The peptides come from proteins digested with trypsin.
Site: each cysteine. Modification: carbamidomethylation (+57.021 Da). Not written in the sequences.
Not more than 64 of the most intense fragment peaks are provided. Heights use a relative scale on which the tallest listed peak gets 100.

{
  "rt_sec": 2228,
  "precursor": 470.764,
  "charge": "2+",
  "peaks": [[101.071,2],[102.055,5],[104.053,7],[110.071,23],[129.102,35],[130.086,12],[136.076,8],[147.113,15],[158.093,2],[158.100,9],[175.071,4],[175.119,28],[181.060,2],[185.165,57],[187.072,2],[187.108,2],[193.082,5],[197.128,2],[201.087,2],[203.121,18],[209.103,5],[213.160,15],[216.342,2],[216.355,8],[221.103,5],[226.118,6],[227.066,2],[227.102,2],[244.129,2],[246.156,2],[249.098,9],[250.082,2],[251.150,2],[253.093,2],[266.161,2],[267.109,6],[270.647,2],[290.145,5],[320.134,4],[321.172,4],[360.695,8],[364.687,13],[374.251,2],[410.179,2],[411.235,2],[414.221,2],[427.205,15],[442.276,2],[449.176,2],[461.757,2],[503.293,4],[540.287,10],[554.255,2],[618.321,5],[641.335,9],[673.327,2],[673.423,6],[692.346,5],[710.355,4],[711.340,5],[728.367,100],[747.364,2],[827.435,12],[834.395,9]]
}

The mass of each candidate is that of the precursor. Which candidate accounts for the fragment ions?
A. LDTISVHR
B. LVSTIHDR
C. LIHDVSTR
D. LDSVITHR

Candidate B: LVSTIHDR.

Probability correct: 0.99
Marked peaks:
mz,ion
110.071,Imm-H
158.093,y1-NH3
175.119,y1
185.165,a2
187.108,int(VS)
213.160,b2
251.150,int(IH)
253.093,int(HD)
270.647,y4(2+)
290.145,y2
321.172,y5(2+)
364.687,y6(2+)
410.179,y3-NH3
414.221,y7(2+)
427.205,y3
461.757,p-H2O(2+)
540.287,y4
641.335,y5
710.355,y6-H2O
711.340,y6-NH3
728.367,y6
827.435,y7
Likely co-fragmented peptide: MVQDAEMNKSEDEARK (4+, m/z 470.97): y1 147.113, y3 374.251, y4 503.293, y5 618.321, y6 747.364, y7 834.395